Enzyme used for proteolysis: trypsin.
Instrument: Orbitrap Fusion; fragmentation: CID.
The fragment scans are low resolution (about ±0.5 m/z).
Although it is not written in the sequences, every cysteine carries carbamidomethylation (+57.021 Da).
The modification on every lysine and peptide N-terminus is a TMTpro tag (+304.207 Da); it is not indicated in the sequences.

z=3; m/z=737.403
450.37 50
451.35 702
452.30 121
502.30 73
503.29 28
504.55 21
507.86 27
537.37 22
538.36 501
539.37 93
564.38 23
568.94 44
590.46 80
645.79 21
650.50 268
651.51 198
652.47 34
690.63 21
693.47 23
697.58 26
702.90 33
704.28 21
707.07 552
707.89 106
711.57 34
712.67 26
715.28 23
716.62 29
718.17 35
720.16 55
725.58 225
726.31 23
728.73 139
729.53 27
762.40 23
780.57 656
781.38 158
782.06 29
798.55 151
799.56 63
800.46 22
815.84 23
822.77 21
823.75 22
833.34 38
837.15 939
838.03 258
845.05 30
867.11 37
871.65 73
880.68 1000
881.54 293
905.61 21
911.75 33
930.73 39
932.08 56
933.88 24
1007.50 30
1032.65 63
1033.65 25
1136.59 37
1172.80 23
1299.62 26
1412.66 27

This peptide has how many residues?
A total of 14 residues.

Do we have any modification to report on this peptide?
No modifications to list.

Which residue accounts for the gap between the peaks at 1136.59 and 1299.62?
The separation is 163.03, consistent with tyrosine (Y) at residue mass 163.06.

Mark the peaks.
451.35  y1 +K
538.36  y2 +S
798.55  y4 +FI
911.75  y5 +I
1007.50  b7
1136.59  b8 +E
568.94  b8^2+
1299.62  b9 +Y
650.50  b9^2+
1412.66  b10 +I
707.07  b10^2+
780.57  b11^2+ +F
837.15  b12^2+ +I
880.68  b13^2+ +S
502.30  b2-H2O
452.30  y1 iso1
539.37  y2 iso1
799.56  y4 iso1

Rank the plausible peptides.
SQESDGVEYIFISK
Estimated probability: 0.99

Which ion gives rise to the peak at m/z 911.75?
The ion y5 gives the peak at m/z 911.75; it corresponds to the last 5 residues (IFISK), charge 1+.

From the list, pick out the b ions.
b7, b8, b9, b10, b11, b12 and b13.

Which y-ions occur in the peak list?
y1, y2, y4 and y5.

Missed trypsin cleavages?
Zero.